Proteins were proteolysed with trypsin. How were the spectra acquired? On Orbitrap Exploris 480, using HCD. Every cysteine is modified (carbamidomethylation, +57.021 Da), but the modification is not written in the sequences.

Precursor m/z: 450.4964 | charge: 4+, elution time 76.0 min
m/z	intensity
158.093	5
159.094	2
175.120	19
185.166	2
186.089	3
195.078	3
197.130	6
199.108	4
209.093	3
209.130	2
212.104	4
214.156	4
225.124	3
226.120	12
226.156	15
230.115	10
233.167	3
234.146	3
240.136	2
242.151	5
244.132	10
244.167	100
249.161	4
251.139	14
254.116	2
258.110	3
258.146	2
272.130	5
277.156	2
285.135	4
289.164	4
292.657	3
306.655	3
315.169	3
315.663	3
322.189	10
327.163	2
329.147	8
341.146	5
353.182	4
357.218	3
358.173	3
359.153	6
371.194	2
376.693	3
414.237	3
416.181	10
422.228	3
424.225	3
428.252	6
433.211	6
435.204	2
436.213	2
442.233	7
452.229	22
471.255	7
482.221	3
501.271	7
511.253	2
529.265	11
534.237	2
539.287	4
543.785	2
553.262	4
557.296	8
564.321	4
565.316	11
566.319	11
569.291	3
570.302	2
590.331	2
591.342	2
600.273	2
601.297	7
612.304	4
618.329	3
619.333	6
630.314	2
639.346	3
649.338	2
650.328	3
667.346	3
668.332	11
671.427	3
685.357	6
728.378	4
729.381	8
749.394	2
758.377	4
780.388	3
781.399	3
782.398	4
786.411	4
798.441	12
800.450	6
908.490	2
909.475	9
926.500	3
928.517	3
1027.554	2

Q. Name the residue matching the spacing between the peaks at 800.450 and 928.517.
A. The distance between the peaks is 128.067, which fits the residue mass of glutamine (Q), 128.059.

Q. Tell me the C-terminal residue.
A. Lysine (K).

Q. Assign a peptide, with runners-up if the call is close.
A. DKDGITQLQEALKDPK
Confidence in the match: 99%

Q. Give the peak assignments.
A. 244.167 [y2] | 800.450 [y7] | 928.517 [y8] | 244.132 [b2] | 359.153 [b3] | 416.181 [b4] | 529.265 [b5] | 630.314 [b6] | 315.663 [b6^2] | 758.377 [b7] | 226.156 [y2-H2O] | 226.120 [b2-H2O] | 341.146 [b3-H2O] | 511.253 [b5-H2O] | 612.304 [b6-H2O] | 306.655 [b6-H2O^2] | 501.271 [a5] | 329.147 [internal-QEA] | 353.182 [internal-LQE-H2O] | 357.218 [internal-LKD] | 371.194 [internal-LQE] | 414.237 [internal-KDGI] | 428.252 [internal-ALKD] | 442.233 [internal-LQEA]

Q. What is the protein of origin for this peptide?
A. Antichymotrypsin-2 (P80034), residues 238 to 253; the same sequence is also encoded elsewhere (other genes: 5).

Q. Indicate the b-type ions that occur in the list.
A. b2, b3, b4, b5, b6 and b7.

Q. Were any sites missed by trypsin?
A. Total missed: 2 (after K2 and K13).

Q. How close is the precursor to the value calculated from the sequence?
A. The calculated m/z equals 450.4941; accordingly, the error equals +5.1 ppm.